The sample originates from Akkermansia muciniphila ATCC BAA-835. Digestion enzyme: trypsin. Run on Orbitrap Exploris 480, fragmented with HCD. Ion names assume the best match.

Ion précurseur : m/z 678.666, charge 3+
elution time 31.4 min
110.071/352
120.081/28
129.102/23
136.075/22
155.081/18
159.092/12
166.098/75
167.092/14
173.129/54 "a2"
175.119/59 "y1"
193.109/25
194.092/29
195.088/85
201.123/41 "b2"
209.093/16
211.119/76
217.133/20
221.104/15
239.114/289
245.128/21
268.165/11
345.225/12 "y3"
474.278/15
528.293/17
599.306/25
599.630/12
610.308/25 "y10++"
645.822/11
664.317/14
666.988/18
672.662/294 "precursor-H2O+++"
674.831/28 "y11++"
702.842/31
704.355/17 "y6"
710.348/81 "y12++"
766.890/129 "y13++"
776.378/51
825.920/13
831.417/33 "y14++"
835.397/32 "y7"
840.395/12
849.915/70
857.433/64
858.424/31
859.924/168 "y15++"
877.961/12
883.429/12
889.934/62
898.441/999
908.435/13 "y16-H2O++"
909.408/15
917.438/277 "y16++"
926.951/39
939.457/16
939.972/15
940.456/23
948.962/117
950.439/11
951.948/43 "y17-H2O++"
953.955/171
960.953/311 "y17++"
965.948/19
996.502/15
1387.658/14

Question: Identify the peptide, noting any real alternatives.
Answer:
1. LSDGELAERLDMTEEAVR | secure